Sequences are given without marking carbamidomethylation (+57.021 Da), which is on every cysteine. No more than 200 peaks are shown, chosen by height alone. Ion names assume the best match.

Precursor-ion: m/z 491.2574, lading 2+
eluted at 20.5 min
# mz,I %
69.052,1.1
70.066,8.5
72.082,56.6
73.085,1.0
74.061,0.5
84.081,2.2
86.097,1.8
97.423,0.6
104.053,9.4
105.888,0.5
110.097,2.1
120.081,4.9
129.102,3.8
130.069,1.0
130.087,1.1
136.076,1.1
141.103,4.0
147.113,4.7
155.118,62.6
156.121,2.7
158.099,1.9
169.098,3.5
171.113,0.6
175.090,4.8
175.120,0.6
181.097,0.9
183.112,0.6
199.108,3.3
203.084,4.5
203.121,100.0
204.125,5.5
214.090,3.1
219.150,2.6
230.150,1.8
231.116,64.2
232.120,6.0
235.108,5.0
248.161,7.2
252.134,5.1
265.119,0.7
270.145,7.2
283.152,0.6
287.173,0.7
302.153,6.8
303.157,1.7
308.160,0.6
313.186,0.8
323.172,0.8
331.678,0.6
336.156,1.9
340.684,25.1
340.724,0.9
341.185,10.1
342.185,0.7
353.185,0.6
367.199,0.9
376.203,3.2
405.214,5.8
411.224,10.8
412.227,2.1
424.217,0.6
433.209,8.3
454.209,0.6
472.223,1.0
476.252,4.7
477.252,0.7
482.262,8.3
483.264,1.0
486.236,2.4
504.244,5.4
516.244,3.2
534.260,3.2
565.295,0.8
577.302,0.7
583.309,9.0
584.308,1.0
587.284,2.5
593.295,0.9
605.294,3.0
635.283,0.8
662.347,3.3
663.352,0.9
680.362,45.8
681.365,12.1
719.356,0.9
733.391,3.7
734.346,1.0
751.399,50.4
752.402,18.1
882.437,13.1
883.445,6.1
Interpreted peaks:
147.11: y1 +K
248.16: y2 +T
411.22: y3 +Y
482.26: y4 +A
583.31: y5 +T
680.36: y6 +P
340.68: y6^2
751.40: y7 +A
376.20: y7^2
882.44: y8 +M
231.12: b2 +VM
302.15: b3 +A
129.10: y1-H2O
130.09: y1-NH3
230.15: y2-H2O
565.30: y5-H2O
283.15: y5-H2O^2
662.35: y6-H2O
331.68: y6-H2O^2
733.39: y7-H2O
367.20: y7-H2O^2
433.21: y8-NH3^2
203.12: a2
141.10: int AP-CO
169.10: int AP
171.11: int PT-CO
175.09: int MA-CO
181.10: int PT-H2O
199.11: int PT
203.08: int MA
235.11: int AY
252.13: int APT-H2O
265.12: int YT
270.15: int APT
336.16: int TAY
341.19: int APTA
534.26: int PTAYT
70.07: imm(P)
72.08: imm(V)
74.06: imm(T)
84.08: imm(K-NH3)
104.05: imm(M)
136.08: imm(Y)
73.09: imm(V) M+1
204.13: a2 M+1
232.12: b2 M+1
303.16: b3 M+1
342.19: int APTA M+1
412.23: y3 M+1
483.26: y4 M+1
584.31: y5 M+1
663.35: y6-H2O M+1
681.37: y6 M+1
752.40: y7 M+1
883.45: y8 M+1
Candidate: VMAPTAYTK
Confidence in the match: firm, 99%
Molecular formula: C44H72N10O13S | Error: +0.1 ppm | Bond coverage: 8 of 8 | Protein's organism: Photorhabdus laumondii | Neutral mass: 980.500 Da

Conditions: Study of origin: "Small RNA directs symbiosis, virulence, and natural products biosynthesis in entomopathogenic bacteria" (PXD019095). The sample comes from Photorhabdus laumondii. Proteins were proteolysed with trypsin. Instrument for these spectra: Q Exactive.